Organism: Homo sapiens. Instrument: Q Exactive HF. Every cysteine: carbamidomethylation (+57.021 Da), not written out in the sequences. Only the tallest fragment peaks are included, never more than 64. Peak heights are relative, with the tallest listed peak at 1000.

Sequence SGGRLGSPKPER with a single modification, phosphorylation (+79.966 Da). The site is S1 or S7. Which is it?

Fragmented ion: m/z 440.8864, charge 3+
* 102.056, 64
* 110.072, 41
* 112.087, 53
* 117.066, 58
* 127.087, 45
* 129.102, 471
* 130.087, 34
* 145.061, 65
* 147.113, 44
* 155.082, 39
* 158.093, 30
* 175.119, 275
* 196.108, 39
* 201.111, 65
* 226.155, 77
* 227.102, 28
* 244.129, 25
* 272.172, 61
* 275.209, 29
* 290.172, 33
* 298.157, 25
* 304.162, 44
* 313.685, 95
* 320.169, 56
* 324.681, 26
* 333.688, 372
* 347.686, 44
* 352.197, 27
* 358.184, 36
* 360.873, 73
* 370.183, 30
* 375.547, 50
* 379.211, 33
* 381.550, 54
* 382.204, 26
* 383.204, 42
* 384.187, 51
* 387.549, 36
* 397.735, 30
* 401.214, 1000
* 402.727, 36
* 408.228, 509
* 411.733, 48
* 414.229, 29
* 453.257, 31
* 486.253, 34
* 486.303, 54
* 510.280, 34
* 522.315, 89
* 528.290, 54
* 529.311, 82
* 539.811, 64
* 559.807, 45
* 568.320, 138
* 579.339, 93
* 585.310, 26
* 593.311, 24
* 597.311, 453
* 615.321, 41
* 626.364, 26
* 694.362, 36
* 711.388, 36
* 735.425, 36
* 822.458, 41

Take b2 at 145.061, b4 at 358.184 and b6 at 528.290: this evidence fits S7 and not S1. The position is S7, as in SGGRLGS(+79.97)PKPER.

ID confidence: almost certain
Fragment matches:
imm E: 102.056
imm R-NH3: 112.087
a2: 117.066
b2: 145.061
y1-NH3: 158.093
y1: 175.119
y3++: 201.111
internal PK: 226.155
internal PE: 227.102
y2: 304.162
y5++: 313.685
b8-H3PO4++: 347.686
b4: 358.184
y3-H2O: 383.204
y3-NH3: 384.187
y3: 401.214
p-H3PO4+++: 408.228
b9-H3PO4++: 411.733
b5-H2O: 453.257
b6-H2O: 510.280
b6: 528.290
y4: 529.311
y10-H3PO4++: 539.811
y11-H3PO4++: 568.320
b7-H3PO4: 597.311
y5: 626.364
b8-H3PO4: 694.362
b9-H3PO4: 822.458